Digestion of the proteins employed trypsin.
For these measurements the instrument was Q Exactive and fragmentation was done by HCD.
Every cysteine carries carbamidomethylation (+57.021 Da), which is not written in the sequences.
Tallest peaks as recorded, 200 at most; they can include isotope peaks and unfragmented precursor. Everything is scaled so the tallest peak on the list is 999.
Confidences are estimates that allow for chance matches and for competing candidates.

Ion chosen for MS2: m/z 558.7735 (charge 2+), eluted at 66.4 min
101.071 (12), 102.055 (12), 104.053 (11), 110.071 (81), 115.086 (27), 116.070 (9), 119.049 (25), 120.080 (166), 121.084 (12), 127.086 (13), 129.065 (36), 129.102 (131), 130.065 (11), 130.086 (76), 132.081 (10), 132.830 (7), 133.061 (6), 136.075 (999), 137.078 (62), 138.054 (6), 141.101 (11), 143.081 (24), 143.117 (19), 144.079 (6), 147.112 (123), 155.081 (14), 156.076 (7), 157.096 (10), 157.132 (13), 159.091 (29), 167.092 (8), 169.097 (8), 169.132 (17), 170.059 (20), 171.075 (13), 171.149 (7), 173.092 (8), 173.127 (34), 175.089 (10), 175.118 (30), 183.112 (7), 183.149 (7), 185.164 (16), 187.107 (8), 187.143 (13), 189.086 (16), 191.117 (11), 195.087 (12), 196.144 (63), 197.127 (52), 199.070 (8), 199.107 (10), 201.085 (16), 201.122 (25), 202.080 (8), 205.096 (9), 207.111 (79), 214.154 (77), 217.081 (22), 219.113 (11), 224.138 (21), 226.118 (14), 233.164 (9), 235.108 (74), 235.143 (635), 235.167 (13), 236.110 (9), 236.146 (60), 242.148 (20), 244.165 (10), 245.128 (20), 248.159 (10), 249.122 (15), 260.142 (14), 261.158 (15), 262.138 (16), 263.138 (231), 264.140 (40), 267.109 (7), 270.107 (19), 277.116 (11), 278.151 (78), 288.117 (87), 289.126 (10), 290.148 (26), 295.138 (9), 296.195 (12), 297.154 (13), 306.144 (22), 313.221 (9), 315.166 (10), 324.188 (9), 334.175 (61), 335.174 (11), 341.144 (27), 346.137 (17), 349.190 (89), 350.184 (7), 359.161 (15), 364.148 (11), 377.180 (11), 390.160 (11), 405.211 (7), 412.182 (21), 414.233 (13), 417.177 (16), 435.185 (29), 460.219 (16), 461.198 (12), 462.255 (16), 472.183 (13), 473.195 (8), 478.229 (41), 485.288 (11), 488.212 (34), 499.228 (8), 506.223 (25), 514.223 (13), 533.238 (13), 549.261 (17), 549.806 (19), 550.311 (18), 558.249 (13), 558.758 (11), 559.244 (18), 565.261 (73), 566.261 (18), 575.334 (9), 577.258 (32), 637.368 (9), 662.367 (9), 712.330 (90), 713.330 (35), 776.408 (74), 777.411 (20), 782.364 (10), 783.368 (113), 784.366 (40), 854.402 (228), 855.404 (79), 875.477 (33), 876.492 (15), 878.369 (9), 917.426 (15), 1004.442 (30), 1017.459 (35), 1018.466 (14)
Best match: VYAAFSEAMK, moderate; else VYAAYAEAMK, very low
Another sequence also explains some of the peaks.
Neutral mass: 1115.532 Da
Peak identities (best match): 102.055 -> imm. E, 104.053 -> imm. M, 115.086 -> int AA-CO, 120.080 -> imm. F, 121.084 -> imm. F 13C, 129.102 -> y1-H2O+, 130.086 -> y1-NH3+, 136.075 -> imm. Y, 137.078 -> imm. Y 13C, 143.081 -> int AA, 147.112 -> y1+, 173.092 -> int EA-CO, 189.086 -> int SE-CO, 191.117 -> int AF-CO, 199.070 -> int SE-H2O, 201.085 -> int EA, 207.111 -> int YA-CO, 217.081 -> int SE, 219.113 -> int AF, 235.108 -> int YA, 235.143 -> a2+, 236.110 -> int YA 13C, 236.146 -> a2+ 13C, 245.128 -> b2-H2O+, 260.142 -> y2-H2O+, 263.138 -> b2+, 264.140 -> b2+ 13C, 270.107 -> int SEA-H2O, 278.151 -> y2+, 288.117 -> int SEA, 290.148 -> int AAF, 306.144 -> int YAA, 334.175 -> b3+, 346.137 -> int FSE-H2O, 349.190 -> y3+, 364.148 -> int FSE, 377.180 -> int AAFS, 405.211 -> b4+, 435.185 -> int AFSE, 460.219 -> y4-H2O+, 461.198 -> y4-NH3+, 478.229 -> y4+, 565.261 -> y5+, 566.261 -> y5+ 13C, 712.330 -> y6+, 713.330 -> y6+ 13C, 783.368 -> y7+, 784.366 -> y7+ 13C, 854.402 -> y8+, 855.404 -> y8+ 13C, 1017.459 -> y9+, 1018.466 -> y9+ 13C